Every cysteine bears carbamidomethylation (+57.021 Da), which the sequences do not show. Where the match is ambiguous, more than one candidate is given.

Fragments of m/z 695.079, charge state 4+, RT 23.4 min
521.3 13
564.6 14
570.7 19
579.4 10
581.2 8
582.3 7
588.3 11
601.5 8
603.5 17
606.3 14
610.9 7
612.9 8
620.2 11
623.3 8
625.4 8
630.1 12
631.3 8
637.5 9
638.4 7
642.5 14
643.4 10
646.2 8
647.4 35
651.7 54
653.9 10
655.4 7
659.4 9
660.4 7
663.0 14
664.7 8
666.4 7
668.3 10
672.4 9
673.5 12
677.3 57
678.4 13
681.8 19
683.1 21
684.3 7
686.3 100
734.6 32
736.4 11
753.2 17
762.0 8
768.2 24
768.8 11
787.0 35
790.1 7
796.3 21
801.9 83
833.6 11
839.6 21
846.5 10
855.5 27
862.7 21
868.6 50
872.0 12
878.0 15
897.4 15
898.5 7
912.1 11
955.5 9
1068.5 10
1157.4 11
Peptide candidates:
- SSSLTTHQIIHTGEKPYTCDVCDK (confident)
Mods: only the fixed ones | Formula: C116H185N33O42S2 | Explained intensity: 36% | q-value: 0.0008 | Precursor neutral mass: 2776.287 Da | Order not fixed by the main ion series: S3-T6, H7-Q8, G13-K15, P16-Y17, C19-D20, V21-K24
Labelled peaks:
* 521.3 = y4
* 796.3 = y6
* 897.4 = y7
* 1157.4 = y9
* 579.4 = y9++
* 736.4 = y12++
* 787.0 = y13++
* 855.5 = y14++
* 912.1 = y15++
* 646.2 = y16+++
* 734.6 = y18+++
* 868.6 = y22+++
* 955.5 = b9
* 1068.5 = b10
* 603.5 = b11++
* 653.9 = b12++
* 801.9 = y20+++ or b15-H2O++
* 839.6 = y21+++ or b22+++
* 898.5 = y7 iso1

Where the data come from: Recorded for this sample: run type: standard; material: synthetic tryptic peptide pool. Spectra from Orbitrap Fusion ETD, fragmentation method CID. The fragment scans are low resolution (about ±0.5 m/z). Material: synthetic peptides.